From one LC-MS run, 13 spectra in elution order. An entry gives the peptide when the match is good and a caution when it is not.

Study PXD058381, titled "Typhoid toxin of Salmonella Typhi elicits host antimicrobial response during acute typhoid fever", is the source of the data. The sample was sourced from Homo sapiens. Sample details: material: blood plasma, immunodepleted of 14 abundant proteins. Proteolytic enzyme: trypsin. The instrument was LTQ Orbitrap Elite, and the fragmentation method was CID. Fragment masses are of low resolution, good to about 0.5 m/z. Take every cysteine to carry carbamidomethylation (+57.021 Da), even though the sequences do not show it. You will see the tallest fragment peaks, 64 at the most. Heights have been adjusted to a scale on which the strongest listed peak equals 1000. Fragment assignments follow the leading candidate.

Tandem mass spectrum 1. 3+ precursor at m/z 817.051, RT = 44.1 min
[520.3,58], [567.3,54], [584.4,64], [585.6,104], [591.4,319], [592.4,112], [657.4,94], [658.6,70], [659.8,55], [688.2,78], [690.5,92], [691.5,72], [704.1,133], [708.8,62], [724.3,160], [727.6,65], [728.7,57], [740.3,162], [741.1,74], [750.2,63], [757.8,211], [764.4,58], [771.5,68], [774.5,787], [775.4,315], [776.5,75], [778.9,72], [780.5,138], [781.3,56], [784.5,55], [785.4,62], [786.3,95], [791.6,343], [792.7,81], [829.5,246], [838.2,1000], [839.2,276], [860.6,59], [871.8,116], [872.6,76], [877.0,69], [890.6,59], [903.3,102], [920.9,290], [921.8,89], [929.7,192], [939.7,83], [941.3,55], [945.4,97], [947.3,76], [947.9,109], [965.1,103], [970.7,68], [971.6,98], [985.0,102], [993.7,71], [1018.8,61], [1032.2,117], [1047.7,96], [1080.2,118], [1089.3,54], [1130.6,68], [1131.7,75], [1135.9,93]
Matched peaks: y4 (520.3) | y5 +A (591.4) | y6 +V (690.5) | y7 +T (791.6) | y8 +V (890.6) | y9 +Q (1018.8) | y13²⁺ (740.3) | y15²⁺ +PV (838.2) | b6 (774.5) | b8 +PV (970.7) | b9 +C (1130.6) | b17²⁺ (965.1) | b19²⁺ +M[Oxidation]T (1089.3) | b10-H2O²⁺ (585.6) | b19-H2O²⁺ (1080.2) | y5 isotope (592.4) | b6 isotope (775.4) | y7 isotope (792.7)
What it could be:
1) RQECSIPVCGQDQVTVAM[Oxidation]TPR picked at isotope +1 [moderate]
2) RQECSIPVCGQ[Deamidated]DQVTVAM[Oxidation]TPR [very low]

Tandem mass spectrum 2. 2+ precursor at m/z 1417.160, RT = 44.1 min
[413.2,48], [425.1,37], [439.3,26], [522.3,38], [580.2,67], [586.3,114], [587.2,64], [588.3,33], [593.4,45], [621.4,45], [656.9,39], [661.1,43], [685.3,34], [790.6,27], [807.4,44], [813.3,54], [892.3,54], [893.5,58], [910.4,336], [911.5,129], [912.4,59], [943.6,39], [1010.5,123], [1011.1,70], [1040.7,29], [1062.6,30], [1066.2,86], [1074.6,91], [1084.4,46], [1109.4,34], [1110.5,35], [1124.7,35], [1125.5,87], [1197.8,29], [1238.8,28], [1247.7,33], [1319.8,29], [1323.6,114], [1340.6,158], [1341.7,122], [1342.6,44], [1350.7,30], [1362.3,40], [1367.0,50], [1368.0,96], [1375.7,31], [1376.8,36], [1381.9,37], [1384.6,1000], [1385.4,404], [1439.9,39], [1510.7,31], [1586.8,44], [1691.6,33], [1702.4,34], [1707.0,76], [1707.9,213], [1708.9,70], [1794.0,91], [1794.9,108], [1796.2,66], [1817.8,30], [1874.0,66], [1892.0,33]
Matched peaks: y7 (813.3) | y8 +P (910.4) | y10 +SK (1125.5) | y12 +SQ (1340.6) | y13 +V (1439.9) | y14 +A (1510.7) | y16 +PV (1707.0) | y17 +S (1794.0) | y19²⁺ +PQ[Deamidated] (1010.5) | y20²⁺ +Q (1074.6) | b9 (1040.7) | b12 +SPV (1323.6) | y8-H2O (892.3) | b4-NH3 (439.3) | b8-H2O (893.5) | b10-H2O (1109.4) | b10-NH3 (1110.5) | b13-H2O (1376.8) | y12 isotope (1341.7) | y17 isotope (1794.9)
What it could be:
1) QAQQMVQPQ[Deamidated]SPVAVSQSKPGCYDNGK [moderate]
2) QAQQMVQ[Deamidated]PQSPVAVSQSKPGCYDNGK [very low]

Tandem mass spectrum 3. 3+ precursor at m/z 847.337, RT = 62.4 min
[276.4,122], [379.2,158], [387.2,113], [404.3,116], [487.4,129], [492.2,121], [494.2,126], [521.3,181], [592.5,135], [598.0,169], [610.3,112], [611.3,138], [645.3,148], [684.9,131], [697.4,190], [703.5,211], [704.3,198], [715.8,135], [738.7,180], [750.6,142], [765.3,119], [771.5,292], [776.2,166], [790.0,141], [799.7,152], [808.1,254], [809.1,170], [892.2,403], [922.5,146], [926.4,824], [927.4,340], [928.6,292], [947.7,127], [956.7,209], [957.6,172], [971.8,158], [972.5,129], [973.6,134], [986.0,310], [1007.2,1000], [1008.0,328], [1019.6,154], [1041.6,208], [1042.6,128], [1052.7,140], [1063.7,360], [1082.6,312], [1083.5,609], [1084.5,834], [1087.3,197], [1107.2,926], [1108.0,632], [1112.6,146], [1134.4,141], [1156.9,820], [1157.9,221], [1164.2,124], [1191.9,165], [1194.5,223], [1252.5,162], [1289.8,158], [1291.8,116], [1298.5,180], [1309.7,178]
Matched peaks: none made
What it could be: unidentified

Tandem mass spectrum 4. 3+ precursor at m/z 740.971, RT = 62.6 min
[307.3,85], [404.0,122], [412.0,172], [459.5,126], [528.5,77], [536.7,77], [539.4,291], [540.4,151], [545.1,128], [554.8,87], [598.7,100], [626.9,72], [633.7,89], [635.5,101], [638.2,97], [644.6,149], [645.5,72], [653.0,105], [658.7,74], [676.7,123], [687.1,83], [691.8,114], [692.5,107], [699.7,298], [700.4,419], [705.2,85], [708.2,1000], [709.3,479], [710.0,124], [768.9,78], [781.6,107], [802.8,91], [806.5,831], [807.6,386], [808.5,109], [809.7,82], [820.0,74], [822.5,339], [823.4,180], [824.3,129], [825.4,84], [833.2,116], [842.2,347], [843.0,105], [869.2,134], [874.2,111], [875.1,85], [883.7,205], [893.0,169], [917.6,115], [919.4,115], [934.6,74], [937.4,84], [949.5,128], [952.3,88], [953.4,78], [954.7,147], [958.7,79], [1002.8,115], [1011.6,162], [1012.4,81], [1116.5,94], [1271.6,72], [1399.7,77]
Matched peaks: y2 +CK (307.3) | y4 +TM (539.4) | y7 +PGL (806.5) | y7²⁺ (404.0) | y8 +Q (934.6) | y14²⁺ (802.8) | b8 (952.3) | b11²⁺ +YGN[Deamidated] (644.6) | b12²⁺ +Q (708.2) | b15²⁺ +PGL (842.2) | y8-NH3 (917.6) | b16-H2O²⁺ (883.7) | y7 isotope (807.6)
What it could be:
1) MHSM[Oxidation]NGFMYGN[Deamidated]QPGLTMCK [very low]
2) M[Oxidation]HSMNGFMYGN[Deamidated]QPGLTMCK [very low]
3) MHSMN[Deamidated]GFM[Oxidation]YGNQPGLTMCK [very low]
4) MHSMNGFM[Oxidation]YGN[Deamidated]QPGLTMCK [very low]

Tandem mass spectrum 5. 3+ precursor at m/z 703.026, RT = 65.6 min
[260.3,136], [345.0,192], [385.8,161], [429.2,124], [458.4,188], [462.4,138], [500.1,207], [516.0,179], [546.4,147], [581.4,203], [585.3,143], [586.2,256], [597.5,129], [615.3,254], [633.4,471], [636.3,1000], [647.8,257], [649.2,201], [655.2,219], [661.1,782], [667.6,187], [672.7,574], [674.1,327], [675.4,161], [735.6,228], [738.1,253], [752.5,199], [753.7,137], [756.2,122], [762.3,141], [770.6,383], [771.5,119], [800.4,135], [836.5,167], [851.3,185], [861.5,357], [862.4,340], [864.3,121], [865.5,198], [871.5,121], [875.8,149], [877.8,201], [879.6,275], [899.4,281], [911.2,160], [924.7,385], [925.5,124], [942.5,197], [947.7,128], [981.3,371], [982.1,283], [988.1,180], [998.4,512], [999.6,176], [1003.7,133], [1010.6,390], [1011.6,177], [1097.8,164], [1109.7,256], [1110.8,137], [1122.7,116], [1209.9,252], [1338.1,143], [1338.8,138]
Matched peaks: y2 +LK (260.3) | y5 +PEF (633.4) | y6 +H (770.6) | y6²⁺ (385.8) | y7 +E (899.4) | y8 +V (998.4) | y8²⁺ (500.1) | y9 +V (1097.8) | y15²⁺ (877.8) | b5 (581.4) | b8 +PNS (879.6) | b9 +M (1010.6) | b10 +V (1109.7) | b13²⁺ +VEH (738.1) | b15²⁺ +PE (851.3) | b16²⁺ +F (924.7) | b17²⁺ +L (981.3) | y6-H2O (752.5) | b8-H2O (861.5) | b10-H2O²⁺ (546.4) | y6 isotope (771.5) | y8 isotope (999.6) | b9 isotope (1011.6) | b10 isotope (1110.8)
What it could be:
1) [Formyl]-VPEARPNSMVVEHPEFLK [high]

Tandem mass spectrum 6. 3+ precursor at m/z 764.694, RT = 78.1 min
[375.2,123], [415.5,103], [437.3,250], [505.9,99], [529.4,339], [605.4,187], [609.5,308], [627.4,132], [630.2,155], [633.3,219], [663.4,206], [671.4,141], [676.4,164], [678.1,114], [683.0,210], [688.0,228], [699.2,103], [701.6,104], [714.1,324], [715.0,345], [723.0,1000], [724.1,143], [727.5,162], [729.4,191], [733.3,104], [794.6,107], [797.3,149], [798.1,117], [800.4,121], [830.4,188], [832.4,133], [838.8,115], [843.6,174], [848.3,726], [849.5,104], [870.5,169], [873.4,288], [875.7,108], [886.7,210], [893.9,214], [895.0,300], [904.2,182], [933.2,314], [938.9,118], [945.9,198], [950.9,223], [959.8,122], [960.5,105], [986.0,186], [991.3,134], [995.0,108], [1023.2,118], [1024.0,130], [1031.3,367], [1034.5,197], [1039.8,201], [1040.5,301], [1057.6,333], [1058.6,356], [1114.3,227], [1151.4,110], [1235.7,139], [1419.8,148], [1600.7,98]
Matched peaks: y5 (663.4) | y7 +PI (873.4) | y7²⁺ (437.3) | y8 +S (960.5) | y9 +P (1057.6) | y9²⁺ (529.4) | y11²⁺ +SN (630.2) | y12²⁺ +W (723.0) | y16²⁺ (895.0) | y18²⁺ +CE (1039.8) | b8 (848.3) | b9 +W (1034.5) | b11 +SN (1235.7) | y9-NH3 (1040.5) | y12-H2O²⁺ (714.1) | b8-H2O (830.4) | b11-H2O²⁺ (609.5) | y3 or b3 (375.2) | y17²⁺ or b17²⁺ (959.8) | b8 isotope (849.5)
What it could be:
1) TICESSGIWSNPSPICQKLD [very high]

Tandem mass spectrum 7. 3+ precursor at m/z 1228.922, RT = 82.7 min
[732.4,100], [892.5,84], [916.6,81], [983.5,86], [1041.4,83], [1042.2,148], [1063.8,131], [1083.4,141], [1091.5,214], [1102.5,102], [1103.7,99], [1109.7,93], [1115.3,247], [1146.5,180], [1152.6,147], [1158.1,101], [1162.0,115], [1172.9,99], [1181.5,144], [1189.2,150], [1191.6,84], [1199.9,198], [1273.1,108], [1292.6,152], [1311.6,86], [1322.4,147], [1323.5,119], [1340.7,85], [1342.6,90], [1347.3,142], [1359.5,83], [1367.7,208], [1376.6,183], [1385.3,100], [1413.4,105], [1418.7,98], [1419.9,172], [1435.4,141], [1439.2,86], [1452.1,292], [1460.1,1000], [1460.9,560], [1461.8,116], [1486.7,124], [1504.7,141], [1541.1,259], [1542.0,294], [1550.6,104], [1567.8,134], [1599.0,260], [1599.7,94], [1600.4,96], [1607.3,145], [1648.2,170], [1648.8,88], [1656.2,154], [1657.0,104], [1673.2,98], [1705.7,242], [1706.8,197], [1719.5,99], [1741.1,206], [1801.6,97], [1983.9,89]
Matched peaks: y10 (916.6) | y11 +F (1063.8) | y13 +NY (1340.7) | y19²⁺ (1041.4) | y20²⁺ +V (1091.5) | y24²⁺ (1292.6) | y25²⁺ +T (1342.6) | y27²⁺ +PH (1460.1) | y29²⁺ +N[Deamidated]Y (1599.0) | y31³⁺ +QF (1158.1) | b9 (1102.5) | b13 (1504.7) | b22²⁺ (1311.6) | b23²⁺ +F (1385.3) | b27²⁺ (1550.6) | b29²⁺ +IV (1656.2) | b30²⁺ +V (1705.7) | b8-H2O (983.5) | b13-H2O (1486.7) | y28²⁺ or b27-H2O²⁺ (1541.1)
What it could be:
1) NVQFN[Deamidated]YPHTSVTDVTQNNFHNYFGGSEIVVAGK [very low]
2) N[Deamidated]VQFNYPHTSVTDVTQNNFHNYFGGSEIVVAGK [very low]
3) NVQFNYPHTSVTDVTQNN[Deamidated]FHNYFGGSEIVVAGK [very low]
4) NVQFNYPHTSVTDVTQN[Deamidated]NFHNYFGGSEIVVAGK [very low]

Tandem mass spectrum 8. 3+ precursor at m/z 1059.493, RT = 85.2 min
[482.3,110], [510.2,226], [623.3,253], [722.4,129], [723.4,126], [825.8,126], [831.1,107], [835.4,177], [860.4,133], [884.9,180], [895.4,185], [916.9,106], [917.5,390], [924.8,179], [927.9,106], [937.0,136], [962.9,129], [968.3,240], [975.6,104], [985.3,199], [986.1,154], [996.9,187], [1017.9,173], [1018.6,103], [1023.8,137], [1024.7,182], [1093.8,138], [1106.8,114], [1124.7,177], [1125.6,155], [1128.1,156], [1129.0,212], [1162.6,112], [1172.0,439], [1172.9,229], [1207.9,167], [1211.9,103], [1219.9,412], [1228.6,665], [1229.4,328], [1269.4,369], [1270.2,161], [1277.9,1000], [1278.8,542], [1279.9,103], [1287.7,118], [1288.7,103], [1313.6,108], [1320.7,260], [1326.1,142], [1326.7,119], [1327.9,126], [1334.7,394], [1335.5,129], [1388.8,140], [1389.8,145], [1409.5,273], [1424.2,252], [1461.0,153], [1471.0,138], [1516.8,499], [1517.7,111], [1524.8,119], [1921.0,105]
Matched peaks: y9 (1124.7) | y10 +Y (1287.7) | y11 +T (1388.8) | y13 +GA (1516.8) | y15²⁺ +NH (884.9) | y17²⁺ +SD (985.3) | y20²⁺ +ALT (1128.1) | y21²⁺ +S (1172.0) | y22²⁺ +L (1228.6) | y23²⁺ +V (1277.9) | y27³⁺ (996.9) | b4 (510.2) | b5 +L (623.3) | b6 +V (722.4) | b7 +L (835.4) | b15²⁺ (831.1) | b17²⁺ +GA (895.4) | y21-H2O²⁺ (1162.6) | b9-H2O (975.6) | y9 isotope (1125.6) | y10 isotope (1288.7) | y11 isotope (1389.8) | y13 isotope (1517.7)
What it could be:
1) [Formyl]-CSPHLVLSALTSDNHGATYAFSGTHYWR [low]

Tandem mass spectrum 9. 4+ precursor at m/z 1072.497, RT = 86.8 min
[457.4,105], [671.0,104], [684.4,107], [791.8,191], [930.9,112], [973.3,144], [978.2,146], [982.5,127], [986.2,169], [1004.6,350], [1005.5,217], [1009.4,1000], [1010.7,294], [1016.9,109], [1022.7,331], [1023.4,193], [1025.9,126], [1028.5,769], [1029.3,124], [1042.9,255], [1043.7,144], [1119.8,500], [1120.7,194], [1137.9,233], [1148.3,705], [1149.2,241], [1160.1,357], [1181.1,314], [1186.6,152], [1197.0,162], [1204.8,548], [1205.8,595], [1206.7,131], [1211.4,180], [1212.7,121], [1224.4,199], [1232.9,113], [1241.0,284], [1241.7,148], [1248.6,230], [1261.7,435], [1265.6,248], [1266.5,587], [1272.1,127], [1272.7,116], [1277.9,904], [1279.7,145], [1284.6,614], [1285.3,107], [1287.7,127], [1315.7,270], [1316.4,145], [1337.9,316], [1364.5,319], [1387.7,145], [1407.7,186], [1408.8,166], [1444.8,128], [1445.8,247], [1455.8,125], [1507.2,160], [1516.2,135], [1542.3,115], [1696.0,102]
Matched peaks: y11 (1387.7) | y12 +G (1444.8) | y13²⁺ +H (791.8) | y16²⁺ +YLI (986.2) | y17²⁺ +L (1042.9) | y19²⁺ +PG (1119.8) | y20²⁺ +G (1148.3) | y21²⁺ +N[Deamidated] (1205.8) | y23²⁺ +SA (1284.6) | y24²⁺ +C (1364.5) | y28²⁺ (1542.3) | y32³⁺ (1181.1) | b9 (1004.6) | b11 +SL (1204.8) | b12 +G (1261.7) | b20²⁺ (1025.9) | b11-H2O (1186.6) | b14-NH3 (1455.8) | b24²⁺ or y22²⁺ (1241.0) | b9 isotope (1005.5)
What it could be:
1) VDGALCMEKSLGPNSCSAN[Deamidated]GPGLYLIHGPNLYCYSDVEK [low]
2) VDGALCMEKSLGPNSCSANGPGLYLIHGPN[Deamidated]LYCYSDVEK [very low]
3) VDGALCMEKSLGPNSCSANGPGLYLIHGPNLYCYSDVEK picked at isotope +1 [very low]

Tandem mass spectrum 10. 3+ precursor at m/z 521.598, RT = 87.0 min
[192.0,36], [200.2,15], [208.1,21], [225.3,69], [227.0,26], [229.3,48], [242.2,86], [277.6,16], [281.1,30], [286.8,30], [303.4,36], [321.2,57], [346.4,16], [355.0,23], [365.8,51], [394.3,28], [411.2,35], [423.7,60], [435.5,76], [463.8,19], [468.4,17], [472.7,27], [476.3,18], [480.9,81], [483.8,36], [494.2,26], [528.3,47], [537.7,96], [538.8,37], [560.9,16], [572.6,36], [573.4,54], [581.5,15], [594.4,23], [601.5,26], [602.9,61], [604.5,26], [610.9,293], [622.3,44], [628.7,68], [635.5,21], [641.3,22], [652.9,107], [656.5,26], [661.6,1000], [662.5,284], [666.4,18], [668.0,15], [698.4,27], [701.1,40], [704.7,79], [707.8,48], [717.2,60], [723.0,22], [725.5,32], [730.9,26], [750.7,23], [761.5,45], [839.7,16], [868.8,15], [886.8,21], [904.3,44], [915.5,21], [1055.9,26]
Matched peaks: y7²⁺ (365.8) | y9²⁺ +DD (480.9) | y10²⁺ +L (537.7) | y11²⁺ +F (610.9) | y12²⁺ +T (661.6) | b2 +LQ (242.2) | b8 (904.3) | b11²⁺ +SPG (573.4) | y6-H2O (641.3)
What it could be:
1) LQTFLDDASPGDKR [very high]

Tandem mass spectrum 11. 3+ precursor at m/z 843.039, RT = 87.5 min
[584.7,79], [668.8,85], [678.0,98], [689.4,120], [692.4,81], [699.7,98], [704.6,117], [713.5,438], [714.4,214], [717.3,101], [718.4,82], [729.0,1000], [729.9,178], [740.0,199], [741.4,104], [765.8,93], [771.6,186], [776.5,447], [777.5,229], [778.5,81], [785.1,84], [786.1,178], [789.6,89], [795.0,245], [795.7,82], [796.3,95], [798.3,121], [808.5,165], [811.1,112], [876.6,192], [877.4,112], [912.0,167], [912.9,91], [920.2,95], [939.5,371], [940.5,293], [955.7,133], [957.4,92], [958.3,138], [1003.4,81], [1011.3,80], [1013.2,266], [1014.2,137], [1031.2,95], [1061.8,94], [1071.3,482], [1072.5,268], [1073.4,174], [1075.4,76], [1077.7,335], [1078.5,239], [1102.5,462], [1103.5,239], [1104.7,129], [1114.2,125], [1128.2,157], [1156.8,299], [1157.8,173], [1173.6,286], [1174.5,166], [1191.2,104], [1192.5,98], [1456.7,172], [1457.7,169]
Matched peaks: none made
What it could be: no confident match

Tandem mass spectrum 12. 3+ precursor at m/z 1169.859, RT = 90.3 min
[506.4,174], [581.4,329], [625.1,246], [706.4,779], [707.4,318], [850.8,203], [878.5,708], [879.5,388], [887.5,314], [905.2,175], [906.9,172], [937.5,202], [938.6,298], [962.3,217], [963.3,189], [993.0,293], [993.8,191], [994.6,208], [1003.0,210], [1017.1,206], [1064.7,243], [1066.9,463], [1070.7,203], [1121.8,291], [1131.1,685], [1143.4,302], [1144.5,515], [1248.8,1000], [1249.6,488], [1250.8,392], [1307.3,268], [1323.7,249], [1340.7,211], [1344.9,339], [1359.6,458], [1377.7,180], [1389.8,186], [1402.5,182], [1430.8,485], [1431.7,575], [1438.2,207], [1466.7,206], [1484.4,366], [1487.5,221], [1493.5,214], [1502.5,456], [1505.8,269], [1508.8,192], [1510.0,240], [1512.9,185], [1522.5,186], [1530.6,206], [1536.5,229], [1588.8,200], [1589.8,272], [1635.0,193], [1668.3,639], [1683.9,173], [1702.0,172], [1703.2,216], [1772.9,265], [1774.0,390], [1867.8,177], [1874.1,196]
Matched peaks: y6 (706.4) | y8 +GD (878.5) | y10 +GE (1064.7) | y11²⁺ +P (581.4) | y12 +S (1248.8) | y12²⁺ (625.1) | y14 +EQ (1505.8) | y15 +E (1635.0) | y19²⁺ (1017.1) | b4 (506.4) | b13 (1588.8) | b14 +L (1702.0) | b15 +A (1772.9) | b16 +T (1874.1) | b16²⁺ (937.5) | b18²⁺ +EE (1066.9) | b27²⁺ (1487.5) | b14-H2O (1683.9) | b19-H2O²⁺ (1121.8) | y6 isotope (707.4) | y8 isotope (879.5) | y12 isotope (1249.6) | b14 isotope (1703.2)
What it could be:
1) DKVYPGEQYTYMLLATEEQSPGEGDGNCVTR [very high]

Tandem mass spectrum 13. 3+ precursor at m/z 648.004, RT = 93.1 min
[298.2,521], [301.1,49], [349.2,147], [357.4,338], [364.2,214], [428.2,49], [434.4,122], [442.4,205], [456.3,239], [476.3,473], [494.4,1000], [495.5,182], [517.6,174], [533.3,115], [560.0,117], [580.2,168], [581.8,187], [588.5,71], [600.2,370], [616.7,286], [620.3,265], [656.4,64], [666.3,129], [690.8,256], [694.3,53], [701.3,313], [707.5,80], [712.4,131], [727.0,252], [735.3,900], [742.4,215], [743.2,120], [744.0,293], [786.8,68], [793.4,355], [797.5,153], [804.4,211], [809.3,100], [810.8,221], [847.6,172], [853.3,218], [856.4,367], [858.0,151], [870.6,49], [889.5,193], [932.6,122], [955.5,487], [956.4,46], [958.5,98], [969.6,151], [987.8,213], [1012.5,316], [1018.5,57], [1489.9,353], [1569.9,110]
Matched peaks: y3 +PLK (357.4) | y4 +V (456.3) | y6 +TV (656.4) | y9 +PFS (987.8) | y9²⁺ (494.4) | y12²⁺ +DDL (666.3) | b6²⁺ (364.2) | b8 +DL (955.5) | b10²⁺ +PF (600.2) | b12²⁺ +ST (694.3) | b13²⁺ +V (744.0) | b14²⁺ +V (793.4) | y9-H2O (969.6) | b16-H2O²⁺ (889.5) | b8 isotope (956.4)
What it could be:
1) [Formyl]-TCPKPDDLPFSTVVPLK [high]